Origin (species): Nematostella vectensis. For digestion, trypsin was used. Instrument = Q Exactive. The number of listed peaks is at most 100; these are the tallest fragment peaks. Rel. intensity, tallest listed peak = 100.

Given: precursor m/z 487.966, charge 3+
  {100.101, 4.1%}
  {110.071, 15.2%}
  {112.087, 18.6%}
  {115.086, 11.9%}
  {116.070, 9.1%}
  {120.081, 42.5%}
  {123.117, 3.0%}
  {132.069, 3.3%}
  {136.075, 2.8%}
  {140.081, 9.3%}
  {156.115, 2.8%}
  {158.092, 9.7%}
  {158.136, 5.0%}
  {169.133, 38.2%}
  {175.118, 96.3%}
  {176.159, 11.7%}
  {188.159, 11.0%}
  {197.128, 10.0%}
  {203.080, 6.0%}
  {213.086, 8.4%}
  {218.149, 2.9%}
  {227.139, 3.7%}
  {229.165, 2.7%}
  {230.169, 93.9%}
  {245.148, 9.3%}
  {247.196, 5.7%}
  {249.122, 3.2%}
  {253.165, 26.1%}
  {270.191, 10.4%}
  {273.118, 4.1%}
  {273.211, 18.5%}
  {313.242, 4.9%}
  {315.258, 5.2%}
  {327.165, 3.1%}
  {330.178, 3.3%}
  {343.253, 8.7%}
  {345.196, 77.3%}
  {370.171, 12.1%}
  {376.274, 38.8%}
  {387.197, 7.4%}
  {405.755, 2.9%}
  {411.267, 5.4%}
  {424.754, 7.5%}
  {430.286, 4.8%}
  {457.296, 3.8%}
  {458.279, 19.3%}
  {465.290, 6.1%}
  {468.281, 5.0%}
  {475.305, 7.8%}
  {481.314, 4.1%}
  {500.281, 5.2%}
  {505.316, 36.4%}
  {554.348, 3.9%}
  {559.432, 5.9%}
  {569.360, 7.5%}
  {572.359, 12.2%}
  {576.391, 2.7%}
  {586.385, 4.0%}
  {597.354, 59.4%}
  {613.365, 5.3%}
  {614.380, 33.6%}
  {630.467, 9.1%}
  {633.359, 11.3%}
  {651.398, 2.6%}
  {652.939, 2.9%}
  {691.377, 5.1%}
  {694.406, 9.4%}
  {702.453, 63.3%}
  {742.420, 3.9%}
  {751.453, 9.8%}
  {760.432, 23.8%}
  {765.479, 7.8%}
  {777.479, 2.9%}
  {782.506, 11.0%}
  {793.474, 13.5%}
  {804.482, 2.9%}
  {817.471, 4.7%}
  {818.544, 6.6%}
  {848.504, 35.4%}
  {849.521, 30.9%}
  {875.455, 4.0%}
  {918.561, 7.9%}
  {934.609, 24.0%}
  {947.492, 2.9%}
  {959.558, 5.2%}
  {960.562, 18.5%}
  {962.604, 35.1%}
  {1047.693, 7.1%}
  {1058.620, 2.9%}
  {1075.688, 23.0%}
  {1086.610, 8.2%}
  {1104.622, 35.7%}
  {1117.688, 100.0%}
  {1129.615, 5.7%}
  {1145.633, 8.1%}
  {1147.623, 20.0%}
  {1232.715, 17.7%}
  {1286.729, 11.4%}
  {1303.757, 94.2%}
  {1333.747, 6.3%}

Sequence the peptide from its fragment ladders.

Precursor m/z 487.966 at 3+ works out to 1460.876 Da neutral mass.

The y series is read from the C-terminus and starts from water plus a proton (19.018):
y1 376.274: +357.256 = K(+229.16)
y2 505.316: +129.042 = E
y4 751.453: +246.137 = possibly F + V
y5 848.504: +97.051 = P
y7 1117.688: +269.184 = possibly L/I + R
What remains between the final y ion and the whole peptide (MH+)? 344.20 = D with the terminal +229.16

b ions in order from the N-terminus, measured from a proton (1.007):
b1 345.196: +344.189 = D with the terminal +229.16
b2 458.279: +113.083 = L/I
b3 614.380: +156.101 = R
b(n) 1086.610: +472.230 = residues left unassigned
Last b ion to whole peptide (MH+, less water): 357.26 = K(+229.16)

Partial sequence: [TMT6plex]-DLRP[246.137 Da]EK[TMT6plex]. L stands for leucine or isoleucine, which have the same mass.

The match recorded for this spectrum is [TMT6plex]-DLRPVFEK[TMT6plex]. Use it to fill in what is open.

246.137 = VF (calculated 246.137)
Peptide mass: 1460.876 Da (calculated).

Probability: 95%
Fragment matches:
1117.69  y7
230.17  cleaved tag
345.20  b1
597.35  b3-NH3
120.08  imm(F)
376.27  y1
505.32  y2
848.50  y5
614.38  b3
253.17  y2++
458.28  b2
112.09  imm(R-NH3)
793.47  b5-NH3
751.45  y4
694.41  b4-NH3
1086.61  b7
424.75  y5++
430.29  a2
586.39  a3
1058.62  a7
405.76  b5++
Probably mixed in: [TMT6plex]-K[TMT6plex]DFILPDR [z=3] - y1 175.12, y3 387.20, y4 500.28, y5 613.37, b2 702.45, y6 760.43, b3 849.52, y7 875.46, b4 962.60, b5 1075.69